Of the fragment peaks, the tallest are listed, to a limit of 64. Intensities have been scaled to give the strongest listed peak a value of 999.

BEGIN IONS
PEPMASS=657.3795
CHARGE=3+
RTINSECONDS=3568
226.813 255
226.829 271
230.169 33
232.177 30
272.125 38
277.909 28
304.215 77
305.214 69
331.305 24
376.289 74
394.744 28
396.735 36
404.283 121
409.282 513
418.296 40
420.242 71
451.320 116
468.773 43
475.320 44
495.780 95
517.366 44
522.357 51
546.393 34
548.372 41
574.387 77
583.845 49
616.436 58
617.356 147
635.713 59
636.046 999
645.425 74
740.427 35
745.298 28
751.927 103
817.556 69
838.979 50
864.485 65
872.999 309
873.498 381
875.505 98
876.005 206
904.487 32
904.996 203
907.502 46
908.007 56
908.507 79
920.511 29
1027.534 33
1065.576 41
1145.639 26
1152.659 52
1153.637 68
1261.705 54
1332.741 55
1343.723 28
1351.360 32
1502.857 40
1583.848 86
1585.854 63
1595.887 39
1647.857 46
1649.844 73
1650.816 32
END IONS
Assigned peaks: y2++ 304.215 | y5++ 468.773 | y6 1065.576 | b1 404.283 | b2 475.320 | b3 574.387 | b4 645.425 | y8-CH4SO 1261.705 | y9-CH4SO 1332.741 | y11-CH4SO 1502.857 | a1 376.289 | a3 546.393 | parent-CH4SO+++ 636.046 | tag ion 305.214
Potential peptides:
1) (tmtpro)-VAVAM(ox)IEEAEK(tmtpro)R	90%
Molecular formula: C73[13C]14H150N18[15N]4O26S | Error: +0.2 ppm | From protein: Cystathionine beta-synthase (Bd3796, Q6MGX3) | Location: 48-59 | Observed mass: 1969.117 Da | Residues whose order the peaks leave open: M5-I6, E8-E10, K11-R12

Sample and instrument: This sample is of Bdellovibrio bacteriovorus HD100 origin. Sample conditions: strain: HD100 and K-12 MG1655; material: cell pellet; genotype: wild type; medium: Ca/HEPES buffer. Digested with trypsin. The instrument in this experiment was Orbitrap Fusion Lumos.